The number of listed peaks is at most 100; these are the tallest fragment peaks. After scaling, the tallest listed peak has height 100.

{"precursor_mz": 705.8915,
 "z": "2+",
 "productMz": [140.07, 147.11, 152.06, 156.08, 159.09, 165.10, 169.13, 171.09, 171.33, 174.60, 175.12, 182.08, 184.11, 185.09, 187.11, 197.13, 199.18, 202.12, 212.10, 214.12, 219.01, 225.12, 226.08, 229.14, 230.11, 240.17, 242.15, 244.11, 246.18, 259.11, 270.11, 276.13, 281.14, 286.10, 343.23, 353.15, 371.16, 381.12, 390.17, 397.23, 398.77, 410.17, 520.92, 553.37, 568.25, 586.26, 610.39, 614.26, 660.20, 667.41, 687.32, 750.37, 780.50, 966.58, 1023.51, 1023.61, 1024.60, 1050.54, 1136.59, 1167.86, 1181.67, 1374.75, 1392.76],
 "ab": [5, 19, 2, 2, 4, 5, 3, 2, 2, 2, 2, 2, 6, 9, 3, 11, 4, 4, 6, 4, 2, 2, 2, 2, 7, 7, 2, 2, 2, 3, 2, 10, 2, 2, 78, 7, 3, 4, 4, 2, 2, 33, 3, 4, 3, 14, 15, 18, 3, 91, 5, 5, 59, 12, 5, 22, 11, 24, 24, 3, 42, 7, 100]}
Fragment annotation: [(147.11, "y1 +K"), (246.18, "y2 +V"), (343.23, "y3 +P"), (553.37, "y5 +PL"), (610.39, "y6 +G"), (667.41, "y7 +G"), (780.50, "y8 +I"), (966.58, "y9 +W"), (1181.67, "y12 +GTG"), (230.11, "b2 +QT"), (212.10, "b2-H2O"), (270.11, "b3-NH3"), (371.16, "b4-NH3"), (614.26, "b6-NH3"), (1050.54, "b11-H2O"), (202.12, "a2"), (169.13, "int(PV-CO)"), (197.13, "int(PV)"), (244.11, "int(GW)"), (159.09, "imm(W)")]
Sequences that fit:
1. QTGTGWIGGPLPVK 0.99
Monoisotopic mass: 1409.7667 Da
Precursor error: +1.2 ppm
Matched intensity: 55%
Bond coverage: 9 of 13
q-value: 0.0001

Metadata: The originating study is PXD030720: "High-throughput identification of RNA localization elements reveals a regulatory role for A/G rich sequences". The sample originates from Mus musculus. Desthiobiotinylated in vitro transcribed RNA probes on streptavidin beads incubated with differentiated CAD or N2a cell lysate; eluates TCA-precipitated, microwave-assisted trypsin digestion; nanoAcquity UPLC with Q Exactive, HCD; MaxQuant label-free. Sample details: material: RNA pull-down eluate from differentiated neuronal cell lysate; extract: desthiobiotinylated RNA affinity purification. Proteolytic enzyme: trypsin. The instrument in this experiment was Q Exactive HF. Fragment m/z values are singly charged equivalents where a charge could be assigned, and as recorded otherwise.